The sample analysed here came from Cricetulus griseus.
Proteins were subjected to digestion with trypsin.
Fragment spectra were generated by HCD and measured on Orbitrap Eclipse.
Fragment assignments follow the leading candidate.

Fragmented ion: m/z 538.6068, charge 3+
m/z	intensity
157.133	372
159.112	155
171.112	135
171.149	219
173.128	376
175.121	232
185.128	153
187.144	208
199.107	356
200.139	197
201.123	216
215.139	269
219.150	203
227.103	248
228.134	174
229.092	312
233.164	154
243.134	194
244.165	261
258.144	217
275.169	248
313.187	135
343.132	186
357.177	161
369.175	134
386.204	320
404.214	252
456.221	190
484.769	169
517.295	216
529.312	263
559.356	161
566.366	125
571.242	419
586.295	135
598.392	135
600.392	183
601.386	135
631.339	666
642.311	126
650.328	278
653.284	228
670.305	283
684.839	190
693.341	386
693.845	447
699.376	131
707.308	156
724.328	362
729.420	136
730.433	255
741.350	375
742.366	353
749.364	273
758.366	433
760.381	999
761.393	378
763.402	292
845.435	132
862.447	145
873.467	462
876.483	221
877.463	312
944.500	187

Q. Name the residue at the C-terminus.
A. That is lysine (K).

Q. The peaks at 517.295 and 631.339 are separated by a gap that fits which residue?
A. Between the peaks lies a gap of 114.044, matching asparagine (N), for which the residue mass is 114.043.

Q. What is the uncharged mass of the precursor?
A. 1612.799 Da, from (m/z − 1.00728) × 3.

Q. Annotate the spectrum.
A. 229.092 [b2]; 258.144 [y2-NH3]; 275.169 [y2]; 343.132 [b3]; 357.177 [IEN internal]; 386.204 [y3-H2O]; 404.214 [y3]; 456.221 [b4]; 517.295 [y4]; 571.242 [b5]; 631.339 [y5]; 653.284 [b6-NH3]; 670.305 [b6]; 724.328 [b7-NH3]; 741.350 [b7]; 742.366 [y6-H2O]; 760.381 [y6]; 873.467 [y7]; 944.500 [y8]

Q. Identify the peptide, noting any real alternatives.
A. {"NNNIDVAIENIEQK": "99%"}

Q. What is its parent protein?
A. Leucine-rich PPR motif-containing protein, mitochondrial (Lrpprc, G3GV47), residues 1188 to 1201.

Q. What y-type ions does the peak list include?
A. y2, y3, y4, y5, y6, y7 and y8.